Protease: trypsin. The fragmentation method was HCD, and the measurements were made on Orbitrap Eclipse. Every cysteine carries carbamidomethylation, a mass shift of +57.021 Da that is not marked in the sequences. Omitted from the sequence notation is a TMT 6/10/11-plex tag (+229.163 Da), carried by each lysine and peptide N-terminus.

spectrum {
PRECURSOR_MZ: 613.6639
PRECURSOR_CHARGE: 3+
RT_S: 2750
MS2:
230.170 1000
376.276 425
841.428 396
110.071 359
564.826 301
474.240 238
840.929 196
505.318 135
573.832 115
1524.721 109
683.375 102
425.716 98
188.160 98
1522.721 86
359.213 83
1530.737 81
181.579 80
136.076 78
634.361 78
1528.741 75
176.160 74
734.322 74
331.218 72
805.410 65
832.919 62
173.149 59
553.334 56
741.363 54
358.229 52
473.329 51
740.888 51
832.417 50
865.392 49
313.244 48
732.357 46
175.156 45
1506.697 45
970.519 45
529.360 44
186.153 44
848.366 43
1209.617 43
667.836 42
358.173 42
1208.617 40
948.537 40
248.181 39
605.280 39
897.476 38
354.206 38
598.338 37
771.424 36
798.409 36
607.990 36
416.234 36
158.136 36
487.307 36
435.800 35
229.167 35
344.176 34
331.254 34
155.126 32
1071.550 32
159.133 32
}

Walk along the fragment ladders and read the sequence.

With m/z 613.6639 and charge 3+, the precursor has a neutral mass of 1837.970 Da.

Beginning at water plus a proton (19.018), read the y ions from the C-terminus:
y1 376.276: +357.258 = K(+229.16)
y2 505.318: +129.042 = E
y3 634.361: +129.043 = E
Intact peptide (MH+) less the final y ion: 1204.62 = a gap, not read here

For the b series, read from the N-terminus and start from a proton (1.007):
b1 359.213: +358.206 = E with the terminal +229.16
b2 474.240: +115.027 = D
b3 605.280: +131.040 = M
b4 734.322: +129.042 = E
b5 848.366: +114.044 = N

From b 848.366, y 634.361 and the neutral mass: 357.26 = K(+229.16)

The peptide in the match is EDMENKEEK, at 1837.970 Da by calculation.

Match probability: 99%
Assignments:
- 376.276: y1
- 505.318: y2
- 634.361: y3
- 553.334: y5 2+
- 683.375: y7 2+
- 740.888: y8 2+
- 359.213: b1
- 474.240: b2
- 605.280: b3
- 734.322: b4
- 848.366: b5
- 667.836: b7 2+
- 732.357: b8 2+
- 487.307: y2-H2O
- 331.218: a1
- 607.990: precursor-NH3 3+
- 230.170: intact tag